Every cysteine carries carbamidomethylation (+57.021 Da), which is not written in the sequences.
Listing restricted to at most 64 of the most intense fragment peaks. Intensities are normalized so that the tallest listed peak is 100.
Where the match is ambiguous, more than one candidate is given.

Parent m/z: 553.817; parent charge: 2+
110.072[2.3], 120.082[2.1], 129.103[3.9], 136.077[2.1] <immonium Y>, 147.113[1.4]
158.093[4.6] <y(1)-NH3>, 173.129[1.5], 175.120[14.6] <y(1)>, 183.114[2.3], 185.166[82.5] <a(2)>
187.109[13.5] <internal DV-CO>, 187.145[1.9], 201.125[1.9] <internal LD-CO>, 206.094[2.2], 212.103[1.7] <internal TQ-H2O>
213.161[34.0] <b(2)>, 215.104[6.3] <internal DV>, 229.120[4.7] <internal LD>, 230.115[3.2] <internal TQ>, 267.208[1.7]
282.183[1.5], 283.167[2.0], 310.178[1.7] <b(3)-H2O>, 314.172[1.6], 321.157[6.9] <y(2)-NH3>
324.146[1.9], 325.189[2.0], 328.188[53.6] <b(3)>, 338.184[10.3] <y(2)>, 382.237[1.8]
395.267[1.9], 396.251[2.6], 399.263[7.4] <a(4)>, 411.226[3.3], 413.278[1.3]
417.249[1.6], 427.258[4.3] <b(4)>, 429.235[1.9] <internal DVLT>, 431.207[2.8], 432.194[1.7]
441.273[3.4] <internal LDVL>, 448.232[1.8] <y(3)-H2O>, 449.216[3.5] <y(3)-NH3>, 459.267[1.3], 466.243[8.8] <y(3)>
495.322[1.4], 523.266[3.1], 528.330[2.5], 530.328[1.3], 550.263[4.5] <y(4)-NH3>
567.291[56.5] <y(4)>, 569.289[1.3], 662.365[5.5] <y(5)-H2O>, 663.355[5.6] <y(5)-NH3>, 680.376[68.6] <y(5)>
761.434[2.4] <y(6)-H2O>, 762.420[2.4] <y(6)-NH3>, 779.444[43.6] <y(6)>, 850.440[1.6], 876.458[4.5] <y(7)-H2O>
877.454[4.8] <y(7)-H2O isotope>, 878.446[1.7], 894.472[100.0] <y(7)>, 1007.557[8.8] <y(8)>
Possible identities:
* VLDVLTQYR	0.99
PTMs: none
Backbone bonds with an ion: 8 of 8
Protein: Phospholipase B1, membrane-associated (PLB1, Q6P1J6)
Protein positions: 414-422
Protein's organism: Homo sapiens
Precursor neutral mass: 1105.619 Da
Stretches of unproven order: none

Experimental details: The sample was taken from Homo sapiens. The technique used to fragment the peptides was HCD.